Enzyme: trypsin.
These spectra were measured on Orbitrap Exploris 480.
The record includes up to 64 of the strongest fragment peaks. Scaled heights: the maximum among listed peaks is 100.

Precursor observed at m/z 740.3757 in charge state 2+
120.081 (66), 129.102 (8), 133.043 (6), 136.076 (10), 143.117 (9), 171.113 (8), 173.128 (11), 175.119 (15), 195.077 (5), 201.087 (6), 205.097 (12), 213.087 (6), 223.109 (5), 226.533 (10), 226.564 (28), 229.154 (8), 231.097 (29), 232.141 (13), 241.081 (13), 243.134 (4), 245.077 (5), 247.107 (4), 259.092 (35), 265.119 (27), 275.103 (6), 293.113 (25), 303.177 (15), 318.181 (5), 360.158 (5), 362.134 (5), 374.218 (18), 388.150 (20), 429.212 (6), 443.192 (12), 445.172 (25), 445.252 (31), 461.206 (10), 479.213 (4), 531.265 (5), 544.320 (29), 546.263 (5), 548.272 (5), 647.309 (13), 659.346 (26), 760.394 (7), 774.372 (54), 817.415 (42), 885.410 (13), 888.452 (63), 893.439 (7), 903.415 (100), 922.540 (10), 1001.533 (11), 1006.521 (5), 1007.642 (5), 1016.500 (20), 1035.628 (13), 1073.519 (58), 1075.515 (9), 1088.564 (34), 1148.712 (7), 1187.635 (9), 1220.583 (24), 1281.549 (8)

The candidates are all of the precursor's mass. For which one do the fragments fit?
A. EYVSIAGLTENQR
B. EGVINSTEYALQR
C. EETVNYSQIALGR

A. Compare the matched b and y ions: 12 for A, 2 for B and 3 for C.

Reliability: confident
Labelled peaks: y1 at 175.119 | y2 at 303.177 | y4 at 546.263 | y5 at 647.309 | y6 at 760.394 | y7 at 817.415 | y8 at 888.452 | y9 at 1001.533 | y10 at 1088.564 | y11 at 1187.635 | b2 at 293.113 | b4 at 479.213 | b2-H2O at 275.103 | b4-H2O at 461.206 | a2 at 265.119 | imm(Y) at 136.076